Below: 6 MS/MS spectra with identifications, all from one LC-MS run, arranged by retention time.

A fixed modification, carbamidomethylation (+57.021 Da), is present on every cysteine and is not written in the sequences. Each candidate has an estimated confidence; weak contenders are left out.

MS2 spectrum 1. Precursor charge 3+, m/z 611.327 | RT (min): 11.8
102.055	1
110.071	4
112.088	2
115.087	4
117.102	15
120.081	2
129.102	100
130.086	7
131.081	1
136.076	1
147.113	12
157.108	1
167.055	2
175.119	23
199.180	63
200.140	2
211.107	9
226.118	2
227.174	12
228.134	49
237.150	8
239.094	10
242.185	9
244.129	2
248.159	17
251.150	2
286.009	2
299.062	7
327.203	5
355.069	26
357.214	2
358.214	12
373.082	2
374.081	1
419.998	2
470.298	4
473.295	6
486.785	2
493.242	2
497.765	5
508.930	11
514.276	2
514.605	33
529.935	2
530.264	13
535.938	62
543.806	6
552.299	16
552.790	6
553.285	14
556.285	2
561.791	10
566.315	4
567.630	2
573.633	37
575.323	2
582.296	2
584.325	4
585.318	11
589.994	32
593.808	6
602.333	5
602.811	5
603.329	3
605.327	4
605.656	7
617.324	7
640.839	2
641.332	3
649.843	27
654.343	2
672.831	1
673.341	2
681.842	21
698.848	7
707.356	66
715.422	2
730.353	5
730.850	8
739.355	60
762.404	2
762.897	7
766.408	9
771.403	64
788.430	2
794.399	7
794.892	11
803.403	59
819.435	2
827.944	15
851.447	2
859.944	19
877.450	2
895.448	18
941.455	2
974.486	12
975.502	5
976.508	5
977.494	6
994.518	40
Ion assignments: y1 +R = 175.119, y4 +AAR = 473.295, y4++ = 237.150, y5 +E = 602.333, y6 +I = 715.422, y6++ = 358.214, y8++ +KE = 486.785, y9++ +N = 543.806, y10++ +M[+15.9949] = 617.324, y11++ +E = 681.842, y12++ +D = 739.355, y12+++ = 493.242, y13++ +K = 803.403, y13+++ = 535.938, y14++ +L = 859.944, y14+++ = 573.633, b2 +IL = 227.174, b4 +KD = 470.298, y1-H2O = 157.108, y5-H2O = 584.325, y5-NH3 = 585.318, y11-CH4SO++ = 649.843, y11-H2O++ = 672.831, y11-NH3++ = 673.341, y12-H2O++ = 730.353, y12-NH3++ = 730.850, y13-CH4SO++ = 771.403, y13-H2O++ = 794.399, y13-NH3++ = 794.892, y14-CH4SO++ = 827.944, y14-NH3++ = 851.447, b12-NH3++ = 707.356, a2 = 199.180, parent-CH4SO+++ = 589.994, parent-H2O+++ = 605.327, parent-NH3+++ = 605.656, internal LKD = 357.214, Imm-E = 102.055, Imm-R-NH3 = 112.088
Interpretation: ILKDEM[+15.9949]NKEIEAARR
Confidence in the match: 99%
Chemical formula: C76H134N24O26S
Organism: Homo sapiens

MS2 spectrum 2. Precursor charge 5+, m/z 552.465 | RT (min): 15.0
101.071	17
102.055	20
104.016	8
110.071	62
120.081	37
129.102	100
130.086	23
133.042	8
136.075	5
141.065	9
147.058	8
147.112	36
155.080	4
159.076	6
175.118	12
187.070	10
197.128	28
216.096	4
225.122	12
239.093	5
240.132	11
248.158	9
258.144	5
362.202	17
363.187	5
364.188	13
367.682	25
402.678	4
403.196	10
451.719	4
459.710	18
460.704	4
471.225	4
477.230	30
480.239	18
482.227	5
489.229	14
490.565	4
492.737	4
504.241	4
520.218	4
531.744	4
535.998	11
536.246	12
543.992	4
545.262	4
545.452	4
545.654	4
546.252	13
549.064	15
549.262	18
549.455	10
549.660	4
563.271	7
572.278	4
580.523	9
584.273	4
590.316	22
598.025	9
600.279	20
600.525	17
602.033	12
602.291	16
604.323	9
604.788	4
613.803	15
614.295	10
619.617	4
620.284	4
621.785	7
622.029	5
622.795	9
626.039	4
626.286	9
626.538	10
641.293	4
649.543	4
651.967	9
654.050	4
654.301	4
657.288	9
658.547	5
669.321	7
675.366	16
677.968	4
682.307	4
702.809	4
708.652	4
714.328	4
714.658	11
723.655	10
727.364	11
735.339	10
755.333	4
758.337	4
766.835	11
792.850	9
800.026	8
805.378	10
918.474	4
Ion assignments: y1 +K = 147.112, y3 +SQ = 362.202, y4 +D = 477.230, y5 +L = 590.316, y6 +H = 727.364, y6++ = 364.188, y10++ = 613.803, y16+++ = 619.617, y17+++ +P = 651.967, b2 +[-17.0265]-QL = 225.122, b6++ = 367.682, b7 +A = 805.378, b7++ = 403.196, b8++ +P = 451.719, b9++ +G = 480.239, b11++ +PS = 572.278, b12++ +T = 622.795, b13++ +C = 702.809, b14++ +Q = 766.835, b18+++ = 677.968, b19+++ +H = 723.655, y1-H2O = 129.102, y1-NH3 = 130.086, y2-NH3 = 258.144, y10-H2O++ = 604.788, y11-NH3++ = 669.321, b9-H2O++ = 471.225, b11-H2O++ = 563.271, b12-NH3++ = 614.295, b14-NH3++ = 758.337, a2 = 197.128, parent-NH3^5 = 549.064, Imm-Q = 101.071, Imm-E = 102.055, Imm-H = 110.071, Imm-C(cam) = 133.042, parent-NH3^5 isotope = 549.262
Interpretation: [-17.0265]-QLESHRAPGPSTCQKENQHLDSQK
Confidence in the match: 99%
Chemical formula: C113H180N38O41S
Organism: Homo sapiens

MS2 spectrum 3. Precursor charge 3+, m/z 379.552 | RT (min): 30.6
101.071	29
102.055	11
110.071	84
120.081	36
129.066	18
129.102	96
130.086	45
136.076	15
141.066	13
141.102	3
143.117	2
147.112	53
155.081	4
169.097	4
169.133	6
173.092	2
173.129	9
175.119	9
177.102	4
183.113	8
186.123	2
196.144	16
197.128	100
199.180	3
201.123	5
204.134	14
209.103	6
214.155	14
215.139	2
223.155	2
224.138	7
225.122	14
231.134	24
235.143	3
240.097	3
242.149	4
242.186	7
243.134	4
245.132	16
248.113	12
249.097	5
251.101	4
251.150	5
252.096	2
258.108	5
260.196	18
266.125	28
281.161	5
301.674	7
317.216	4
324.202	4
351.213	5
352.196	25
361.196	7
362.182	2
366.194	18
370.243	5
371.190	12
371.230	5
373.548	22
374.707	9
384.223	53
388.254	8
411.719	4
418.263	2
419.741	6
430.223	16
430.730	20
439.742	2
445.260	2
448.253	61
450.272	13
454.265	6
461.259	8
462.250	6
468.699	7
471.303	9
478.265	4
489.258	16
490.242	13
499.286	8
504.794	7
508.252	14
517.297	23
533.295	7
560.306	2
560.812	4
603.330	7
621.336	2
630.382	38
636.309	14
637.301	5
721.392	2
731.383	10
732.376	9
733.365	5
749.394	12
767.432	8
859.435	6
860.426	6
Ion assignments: y1 +K = 147.112, y2 +L = 260.196, y3 +Q = 388.254, y4 +E = 517.297, y5 +L = 630.382, y6 +H = 767.432, y6++ = 384.223, y7++ +A = 419.741, y8++ +G = 448.253, y9++ +L = 504.794, b2 +QL = 242.149, b7 = 749.394, y1-H2O = 129.102, y1-NH3 = 130.086, y2-H2O = 242.186, y3-H2O = 370.243, y3-NH3 = 371.230, y4-H2O = 499.286, y8-NH3++ = 439.742, b2-H2O = 224.138, b2-NH3 = 225.122, b3-H2O = 281.161, b4-H2O = 352.196, b5-H2O = 489.258, b5-NH3 = 490.242, b5-H2O++ = 245.132, b6-H2O++ = 301.674, b7-H2O = 731.383, b7-H2O++ = 366.194, b8-H2O = 859.435, b8-NH3 = 860.426, b8-H2O++ = 430.223, a1 = 101.071, a2 = 214.155, parent-H2O+++ = 373.548, internal GA = 129.066, internal AH = 209.103, internal LE-CO = 215.139, internal HL-CO = 223.155, internal EQ-H2O = 240.097, internal LE = 243.134, internal HL = 251.150, internal EQ = 258.108, internal GAH = 266.125, internal LEQ = 371.190, internal HLEQ = 508.252, Imm-E = 102.055, Imm-H = 110.071
Interpretation: QLGAHLEQLK
Confidence in the match: 99%
Chemical formula: C50H85N15O15
Organism: Homo sapiens

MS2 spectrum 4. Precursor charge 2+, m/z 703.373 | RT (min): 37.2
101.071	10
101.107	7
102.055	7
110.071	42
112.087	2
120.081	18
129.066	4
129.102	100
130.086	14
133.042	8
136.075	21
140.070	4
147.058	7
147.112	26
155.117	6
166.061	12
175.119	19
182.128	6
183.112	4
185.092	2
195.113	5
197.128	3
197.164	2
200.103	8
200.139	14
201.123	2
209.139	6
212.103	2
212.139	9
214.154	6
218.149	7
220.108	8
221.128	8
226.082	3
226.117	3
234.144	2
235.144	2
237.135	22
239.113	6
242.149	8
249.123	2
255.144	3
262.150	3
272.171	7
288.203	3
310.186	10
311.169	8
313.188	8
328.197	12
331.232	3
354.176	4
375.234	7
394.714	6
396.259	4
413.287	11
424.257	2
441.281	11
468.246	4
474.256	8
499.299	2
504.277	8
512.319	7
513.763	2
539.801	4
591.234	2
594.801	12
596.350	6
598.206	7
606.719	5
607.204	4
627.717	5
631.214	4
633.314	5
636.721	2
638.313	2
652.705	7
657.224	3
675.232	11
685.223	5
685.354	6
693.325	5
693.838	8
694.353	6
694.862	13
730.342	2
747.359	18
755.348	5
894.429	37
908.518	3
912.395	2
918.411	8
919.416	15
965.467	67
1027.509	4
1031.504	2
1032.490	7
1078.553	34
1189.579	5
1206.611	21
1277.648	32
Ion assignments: y1 +R = 175.119, y2 +S = 262.150, y3 +L = 375.234, y4 +E = 504.277, y5 +E = 633.314, y6 +N = 747.359, y7 +F = 894.429, y8 +A = 965.467, y9 +I = 1078.553, y10 +Q = 1206.611, y11 +A = 1277.648, b2 +KA = 200.139, b3 +Q = 328.197, b4 +I = 441.281, b5 +A = 512.319, b9 = 1031.504, y6-NH3 = 730.342, y10-NH3 = 1189.579, y10-H2O++ = 594.801, b2-H2O = 182.128, b2-NH3 = 183.112, b3-H2O = 310.186, b3-NH3 = 311.169, b4-NH3 = 424.257, a1 = 101.107, a4 = 413.287, parent-NH3++ = 694.862, internal AQI = 313.188, Imm-Q = 101.071, Imm-E = 102.055, Imm-R-NH3 = 112.087, Imm-F = 120.081
Interpretation: KAQIAFNEELSR
Confidence in the match: 99%
Chemical formula: C61H100N18O20
Organism: Homo sapiens

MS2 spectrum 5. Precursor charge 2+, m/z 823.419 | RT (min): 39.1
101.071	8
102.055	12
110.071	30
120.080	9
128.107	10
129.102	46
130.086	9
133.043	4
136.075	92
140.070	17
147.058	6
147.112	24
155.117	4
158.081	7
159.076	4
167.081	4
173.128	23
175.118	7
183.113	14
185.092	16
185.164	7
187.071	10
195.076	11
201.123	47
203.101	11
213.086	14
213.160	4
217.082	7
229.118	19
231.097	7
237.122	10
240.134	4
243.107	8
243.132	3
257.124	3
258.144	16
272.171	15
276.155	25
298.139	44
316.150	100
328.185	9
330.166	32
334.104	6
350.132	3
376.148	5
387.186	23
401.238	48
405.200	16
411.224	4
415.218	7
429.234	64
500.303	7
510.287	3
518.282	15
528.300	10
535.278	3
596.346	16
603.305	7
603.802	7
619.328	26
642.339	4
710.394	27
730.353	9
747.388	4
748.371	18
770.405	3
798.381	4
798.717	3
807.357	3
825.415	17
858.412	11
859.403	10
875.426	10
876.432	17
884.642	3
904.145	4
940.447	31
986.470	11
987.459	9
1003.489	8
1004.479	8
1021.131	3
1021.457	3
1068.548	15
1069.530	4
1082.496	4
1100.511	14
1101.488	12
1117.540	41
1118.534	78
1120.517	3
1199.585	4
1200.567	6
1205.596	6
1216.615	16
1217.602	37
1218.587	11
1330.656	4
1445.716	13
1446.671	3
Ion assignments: y1 +K = 147.112, y2 +E = 276.155, y3 +E = 405.200, y4 +L = 518.282, y5 +T = 619.328, y6 +Q[+0.9840] = 748.371, y7 +Q = 876.432, y8 +Q = 1004.479, y9 +N = 1118.534, y10 +V = 1217.602, y12 +DL = 1445.716, b2 +VT = 201.123, b3 +D = 316.150, b4 +L = 429.234, b5 +V = 528.300, b6 +N = 642.339, b7 +Q = 770.405, y1-H2O = 129.102, y1-NH3 = 130.086, y2-H2O = 258.144, y3-H2O = 387.186, y6-H2O = 730.353, y7-H2O = 858.412, y7-NH3 = 859.403, y8-H2O = 986.470, y8-NH3 = 987.459, y9-H2O = 1100.511, y9-NH3 = 1101.488, y10-H2O = 1199.585, y10-NH3 = 1200.567, b2-H2O = 183.113, b3-H2O = 298.139, b4-H2O = 411.224, b5-H2O = 510.287, a2 = 173.128, a4 = 401.238, a5 = 500.303, internal LV-CO = 185.164, internal Q[+0.9840]T-CO = 203.101, internal Q[+0.9840]T-H2O = 213.086, internal LV = 213.160, internal TD = 217.082, internal DL = 229.118, internal Q[+0.9840]T = 231.097, internal NQ = 243.107, internal LE = 243.132, internal QQ = 257.124, internal DLV = 328.185, internal TDL = 330.166, Imm-Q = 101.071, Imm-E = 102.055
Interpretation: VTDLVNQQQ[+0.9840]TLEEK
Confidence in the match: 95%
Alternatives: VTDLVNQQ[+0.9840]QTLEEK (5%)
Too few site-determining ions to place the modification firmly.
Chemical formula: C69H116N18O28
Organism: Homo sapiens

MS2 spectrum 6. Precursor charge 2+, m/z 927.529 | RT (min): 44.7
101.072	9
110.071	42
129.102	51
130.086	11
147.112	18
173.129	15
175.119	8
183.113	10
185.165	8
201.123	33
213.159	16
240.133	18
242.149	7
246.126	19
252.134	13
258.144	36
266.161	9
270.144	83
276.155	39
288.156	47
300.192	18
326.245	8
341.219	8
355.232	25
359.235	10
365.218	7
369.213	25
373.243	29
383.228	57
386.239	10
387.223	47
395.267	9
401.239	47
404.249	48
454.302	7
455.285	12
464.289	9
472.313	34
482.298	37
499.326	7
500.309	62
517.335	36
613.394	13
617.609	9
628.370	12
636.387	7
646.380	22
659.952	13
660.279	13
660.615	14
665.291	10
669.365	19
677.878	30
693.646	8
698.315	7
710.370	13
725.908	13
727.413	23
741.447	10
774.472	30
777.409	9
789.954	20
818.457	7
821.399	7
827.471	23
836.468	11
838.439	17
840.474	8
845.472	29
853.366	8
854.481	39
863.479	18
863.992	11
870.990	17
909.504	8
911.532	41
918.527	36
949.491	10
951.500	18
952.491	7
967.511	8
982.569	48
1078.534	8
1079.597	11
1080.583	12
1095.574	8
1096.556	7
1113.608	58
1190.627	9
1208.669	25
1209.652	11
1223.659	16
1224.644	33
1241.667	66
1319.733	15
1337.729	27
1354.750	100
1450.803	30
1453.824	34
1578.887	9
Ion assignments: y1 +K = 147.112, y2 +E = 276.155, y3 +K = 404.249, y4 +I = 517.335, y5 +E = 646.380, y6 +K = 774.472, y7 +H = 911.532, y8 +A = 982.569, y9 +M = 1113.608, y10 +Q = 1241.667, y11 +I = 1354.750, y11++ = 677.878, y12 +V = 1453.824, y12++ = 727.413, y14++ +SL = 827.471, y15++ +S = 870.990, b2 +LS = 201.123, b3 +S = 288.156, b4 +L = 401.239, b5 +V = 500.309, b6 +I = 613.394, b7 +Q = 741.447, b10 +MAH = 1080.583, b11 +K = 1208.669, b12 +E = 1337.729, b12++ = 669.365, b13 +I = 1450.803, b13++ = 725.908, b14 +K = 1578.887, b14++ = 789.954, b15++ +E = 854.481, y1-H2O = 129.102, y1-NH3 = 130.086, y2-H2O = 258.144, y3-H2O = 386.239, y3-NH3 = 387.223, y4-H2O = 499.326, y5-H2O = 628.370, y10-H2O = 1223.659, y10-NH3 = 1224.644, y14-H2O++ = 818.457, b2-H2O = 183.113, b3-H2O = 270.144, b4-H2O = 383.228, b5-H2O = 482.298, b15-H2O++ = 845.472, a2 = 173.129, a4 = 373.243, a5 = 472.313, parent-H2O++ = 918.527, internal LV-CO = 185.165, internal LV = 213.159, internal IQ = 242.149, internal HK = 266.161, internal SLV = 300.192, internal LVI = 326.245, internal VIQ = 341.219, internal LVIQ = 454.302, Imm-Q = 101.072, Imm-H = 110.071
Interpretation: LSSLVIQMAHKEIKEK
Confidence in the match: 99%
Chemical formula: C82H144N22O24S
Organism: Homo sapiens

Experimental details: The specimen is from Homo sapiens. The sample: material: ejaculated spermatozoa. The proteins were cleaved with trypsin. Fragmentation used: HCD.